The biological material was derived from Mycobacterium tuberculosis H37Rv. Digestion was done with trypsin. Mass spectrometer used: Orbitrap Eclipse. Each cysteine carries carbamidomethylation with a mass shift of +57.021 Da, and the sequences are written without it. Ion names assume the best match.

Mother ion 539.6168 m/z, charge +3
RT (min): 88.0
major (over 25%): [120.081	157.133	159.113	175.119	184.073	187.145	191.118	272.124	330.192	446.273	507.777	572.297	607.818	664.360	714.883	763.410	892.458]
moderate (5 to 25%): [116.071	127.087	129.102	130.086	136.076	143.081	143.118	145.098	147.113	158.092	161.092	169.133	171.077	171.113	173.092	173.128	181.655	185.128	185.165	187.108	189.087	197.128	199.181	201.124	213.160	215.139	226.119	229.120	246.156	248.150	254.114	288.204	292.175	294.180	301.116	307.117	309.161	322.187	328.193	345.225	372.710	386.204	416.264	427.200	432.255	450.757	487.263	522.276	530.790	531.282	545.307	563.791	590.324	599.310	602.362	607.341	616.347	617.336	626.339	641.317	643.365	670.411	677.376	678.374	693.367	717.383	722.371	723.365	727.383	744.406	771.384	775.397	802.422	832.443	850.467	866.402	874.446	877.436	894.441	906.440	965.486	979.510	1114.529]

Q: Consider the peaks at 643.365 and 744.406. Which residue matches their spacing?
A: gap=101.041; residue=threonine (T); residue mass=101.048

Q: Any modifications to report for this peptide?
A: The answer is no.

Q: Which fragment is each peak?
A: y1 = 175.119, y6 = 643.365, y6^2+ = 322.187, y7 = 744.406, y7^2+ = 372.710, y9^2+ = 450.757, y10^2+ = 507.777, y11^2+ = 572.297, y12^2+ = 607.818, y13^2+ = 664.360, y14^2+ = 714.883, b2 = 189.087, y1-17 = 158.092, y6-17 = 626.339, y7-17 = 727.383, y11-17^2+ = 563.791, y12-17^2+ = 599.310, b2-18 = 171.077, b3-18 = 272.124, a2 = 161.092, int. ENG = 301.116

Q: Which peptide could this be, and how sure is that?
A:
#1 STTLAENGVTPSAGRR, 99%
Looks chimeric with: SVEFAEQIR [z=2] - b2 = 187.108, y2 = 288.204, y3 = 416.264, y4 = 545.307, y5 = 616.347, y6 = 763.410, y7 = 892.458